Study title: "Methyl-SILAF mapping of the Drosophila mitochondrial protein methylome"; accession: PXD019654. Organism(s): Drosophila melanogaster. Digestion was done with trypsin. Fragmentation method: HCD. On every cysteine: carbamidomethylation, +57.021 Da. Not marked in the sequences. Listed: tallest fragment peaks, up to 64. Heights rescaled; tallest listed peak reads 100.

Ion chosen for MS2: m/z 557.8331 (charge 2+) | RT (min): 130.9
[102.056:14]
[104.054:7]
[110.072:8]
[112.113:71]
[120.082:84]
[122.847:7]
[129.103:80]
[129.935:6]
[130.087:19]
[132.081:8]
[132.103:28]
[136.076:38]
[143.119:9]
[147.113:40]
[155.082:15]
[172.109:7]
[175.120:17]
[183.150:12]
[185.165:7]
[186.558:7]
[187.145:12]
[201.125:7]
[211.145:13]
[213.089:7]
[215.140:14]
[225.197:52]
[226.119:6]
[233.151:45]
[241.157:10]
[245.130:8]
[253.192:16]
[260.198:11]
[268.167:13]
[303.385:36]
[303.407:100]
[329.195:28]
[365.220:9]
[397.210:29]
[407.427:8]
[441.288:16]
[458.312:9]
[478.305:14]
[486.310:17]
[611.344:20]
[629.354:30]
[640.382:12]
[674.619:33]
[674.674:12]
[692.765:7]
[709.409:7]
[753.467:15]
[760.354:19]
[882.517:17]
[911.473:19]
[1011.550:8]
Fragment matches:
E immonium: 102.056
F immonium: 120.082
y1: 132.103
y2-H2O: 215.140
y2: 233.151
internal LPG: 268.167
internal PLPG: 365.220
internal PGLE: 397.210
a4: 458.312
internal PLPGL: 478.305
b4: 486.310
y6-H2O: 611.344
y6: 629.354
b6: 640.382
b7: 753.467
b8: 882.517
Candidate: KFPLPGLETL
Confidence: 99%
Modifications: none; Formula: C54H87N11O14; Theoretical neutral mass: 1113.6434 Da; Error: +7.4 ppm; Intensity explained: 32%; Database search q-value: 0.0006; Taxon: Drosophila melanogaster